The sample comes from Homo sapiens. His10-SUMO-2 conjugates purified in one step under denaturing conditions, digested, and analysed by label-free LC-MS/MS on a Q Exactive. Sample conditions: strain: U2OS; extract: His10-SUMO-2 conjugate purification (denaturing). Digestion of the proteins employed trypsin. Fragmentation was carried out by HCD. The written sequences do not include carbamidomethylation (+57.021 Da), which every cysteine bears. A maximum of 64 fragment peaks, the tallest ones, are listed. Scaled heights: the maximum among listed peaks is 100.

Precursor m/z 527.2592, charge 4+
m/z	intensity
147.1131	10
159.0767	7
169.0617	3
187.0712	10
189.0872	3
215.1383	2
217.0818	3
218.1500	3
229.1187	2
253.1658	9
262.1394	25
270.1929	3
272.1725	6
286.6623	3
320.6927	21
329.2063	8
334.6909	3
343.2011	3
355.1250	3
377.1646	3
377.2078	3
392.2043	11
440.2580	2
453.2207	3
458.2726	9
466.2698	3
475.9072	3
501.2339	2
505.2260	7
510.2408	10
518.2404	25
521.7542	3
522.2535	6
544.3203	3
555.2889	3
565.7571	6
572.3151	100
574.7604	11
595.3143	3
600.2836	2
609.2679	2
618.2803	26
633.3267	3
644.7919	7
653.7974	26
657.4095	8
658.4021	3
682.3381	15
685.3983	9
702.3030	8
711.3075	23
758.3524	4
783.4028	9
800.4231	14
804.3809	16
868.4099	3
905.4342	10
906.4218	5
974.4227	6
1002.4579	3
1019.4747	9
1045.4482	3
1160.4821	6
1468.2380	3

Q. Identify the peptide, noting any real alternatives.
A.
- LRSTNLDASENTGNKQDDK: 99%

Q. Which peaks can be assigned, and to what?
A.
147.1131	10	y1
159.0767	7	int AS
169.0617	3	unassigned
187.0712	10	int DA
189.0872	3	y3(2+)
215.1383	2	unassigned
217.0818	3	int SE
218.1500	3	unassigned
229.1187	2	int LD
253.1658	9	b2-17
262.1394	25	y2
270.1929	3	b2
272.1725	6	unassigned
286.6623	3	b5(2+)
320.6927	21	unassigned
329.2063	8	unassigned
334.6909	3	b6-17(2+)
343.2011	3	b6(2+)
355.1250	3	unassigned
377.1646	3	y3
377.2078	3	unassigned
392.2043	11	b7-17(2+)
440.2580	2	b4-18
453.2207	3	y8(2+)
458.2726	9	b4
466.2698	3	unassigned
475.9072	3	unassigned
501.2339	2	y9-18(2+)
505.2260	7	y4
510.2408	10	y9(2+)
518.2404	25	unassigned
521.7542	3	unassigned
522.2535	6	unassigned
544.3203	3	a5
555.2889	3	b5-17
565.7571	6	y10-18(2+)
572.3151	100	b5
574.7604	11	y10(2+)
595.3143	3	unassigned
600.2836	2	unassigned
609.2679	2	y11-18(2+)
618.2803	26	y11(2+)
633.3267	3	y5
644.7919	7	y12-18(2+)
653.7974	26	y12(2+)
657.4095	8	unassigned
658.4021	3	unassigned
682.3381	15	unassigned
685.3983	9	b6
702.3030	8	y13-18(2+)
711.3075	23	y13(2+)
758.3524	4	unassigned
783.4028	9	b7-17
800.4231	14	b7
804.3809	16	y7
868.4099	3	unassigned
905.4342	10	y8
906.4218	5	unassigned
974.4227	6	unassigned
1002.4579	3	y9-17
1019.4747	9	y9
1045.4482	3	unassigned
1160.4821	6	unassigned
1468.2380	3	unassigned

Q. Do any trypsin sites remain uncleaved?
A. Missed sites: 2, after R2 and K15.

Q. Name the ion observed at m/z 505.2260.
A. m/z 505.2260 is labelled y4, which refers to the last 4 residues (QDDK), charge 1+.